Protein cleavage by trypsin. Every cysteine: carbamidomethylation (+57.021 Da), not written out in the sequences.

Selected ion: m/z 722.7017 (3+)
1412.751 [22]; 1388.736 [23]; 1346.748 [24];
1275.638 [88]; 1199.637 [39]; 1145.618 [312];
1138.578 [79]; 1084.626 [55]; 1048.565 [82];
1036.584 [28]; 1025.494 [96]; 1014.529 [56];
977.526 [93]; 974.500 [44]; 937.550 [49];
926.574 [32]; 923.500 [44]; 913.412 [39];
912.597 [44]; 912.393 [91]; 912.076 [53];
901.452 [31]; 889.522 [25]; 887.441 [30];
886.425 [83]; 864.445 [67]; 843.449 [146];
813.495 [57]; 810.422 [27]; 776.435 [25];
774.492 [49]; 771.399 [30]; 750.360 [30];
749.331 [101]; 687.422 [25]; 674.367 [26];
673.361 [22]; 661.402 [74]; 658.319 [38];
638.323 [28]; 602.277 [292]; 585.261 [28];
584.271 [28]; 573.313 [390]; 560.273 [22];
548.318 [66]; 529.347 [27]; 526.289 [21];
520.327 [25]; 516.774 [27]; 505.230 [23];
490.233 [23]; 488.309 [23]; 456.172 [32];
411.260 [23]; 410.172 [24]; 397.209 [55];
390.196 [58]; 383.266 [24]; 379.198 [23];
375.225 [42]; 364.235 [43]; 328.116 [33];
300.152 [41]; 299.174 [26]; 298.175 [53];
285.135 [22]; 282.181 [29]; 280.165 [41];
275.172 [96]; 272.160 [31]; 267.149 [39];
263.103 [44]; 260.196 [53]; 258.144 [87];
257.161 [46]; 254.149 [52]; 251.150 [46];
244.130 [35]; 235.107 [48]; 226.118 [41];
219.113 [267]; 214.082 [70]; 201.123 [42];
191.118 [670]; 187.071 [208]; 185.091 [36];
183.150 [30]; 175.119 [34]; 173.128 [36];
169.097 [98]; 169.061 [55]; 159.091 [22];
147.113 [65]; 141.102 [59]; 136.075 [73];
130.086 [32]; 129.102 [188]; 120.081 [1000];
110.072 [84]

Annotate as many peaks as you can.
110.072 H immonium | 120.081 F immonium | 129.102 y1-H2O | 130.086 y1-NH3 | 136.075 Y immonium | 147.113 y1 | 173.128 internal SL-CO | 185.091 internal PS | 191.118 a2 | 201.123 internal SL | 219.113 b2 | 235.107 internal FD-CO | 251.150 internal LH | 257.161 y2-H2O | 258.144 y2-NH3 | 263.103 internal FD | 275.172 y2 | 280.165 internal PSL-H2O | 298.175 internal PSL | 328.116 internal PDD | 364.235 internal LLH | 390.196 y3 | 410.172 internal FFD | 411.260 internal PSLL | 456.172 internal PDDQ | 505.230 y4 | 548.318 internal PSLLH | 584.271 y5-H2O | 602.277 y5 | 638.323 y10++ | 661.402 internal PSLLHL | 843.449 y14++ | 974.500 y16++ | 1025.494 y8 | 1138.578 y9 | 1275.638 y10

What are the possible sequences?
1. AFFDPSLLHLLYFPDDQK (confidence 0.99)

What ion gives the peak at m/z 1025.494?
m/z 1025.494 is labelled y8, which refers to the last 8 residues (LYFPDDQK), charge 1+.

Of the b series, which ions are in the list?
b2.

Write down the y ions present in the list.
y1, y2, y3, y4, y5, y8, y9, y10, y14 and y16.